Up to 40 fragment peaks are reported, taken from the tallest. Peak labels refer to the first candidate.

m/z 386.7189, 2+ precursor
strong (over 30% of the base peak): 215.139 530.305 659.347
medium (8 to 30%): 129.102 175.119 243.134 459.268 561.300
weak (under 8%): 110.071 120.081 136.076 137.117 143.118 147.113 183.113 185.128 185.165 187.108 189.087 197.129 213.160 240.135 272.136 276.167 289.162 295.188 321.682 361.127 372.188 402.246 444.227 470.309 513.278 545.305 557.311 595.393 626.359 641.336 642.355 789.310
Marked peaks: 175.119 (y1 +R) | 289.162 (y2 +N) | 402.246 (y3 +L) | 459.268 (y4 +G) | 530.305 (y5 +A) | 659.347 (y6 +E) | 243.134 (b2 +LE) | 272.136 (y2-NH3) | 513.278 (y5-NH3) | 641.336 (y6-H2O) | 215.139 (a2)
Candidate sequences:
* LEAGLNR [99%]
Modifications: none
Molecular formula: C32H57N11O11
Matched intensity: 70%
Backbone bonds with an ion: 6 of 6
Protein match: Guanine nucleotide-binding protein G(I)/G(S)/G(O) subunit gamma-5 (GNG5, P63218)
Order taken from the database: none

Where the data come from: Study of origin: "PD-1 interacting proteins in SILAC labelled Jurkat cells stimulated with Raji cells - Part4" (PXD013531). The material is from Homo sapiens. Conditions of this sample: strain: Jurkat T cells with heavy-labelled Raji B cells; material: PD-1-OST affinity-purified complexes from cell lysate; extract: Strep-Tactin affinity purification. The proteins had been digested by trypsin. Instrument for these spectra: Orbitrap Fusion Lumos. Multiply charged fragments may be listed at their singly charged m/z, since the data were charge-deconvoluted.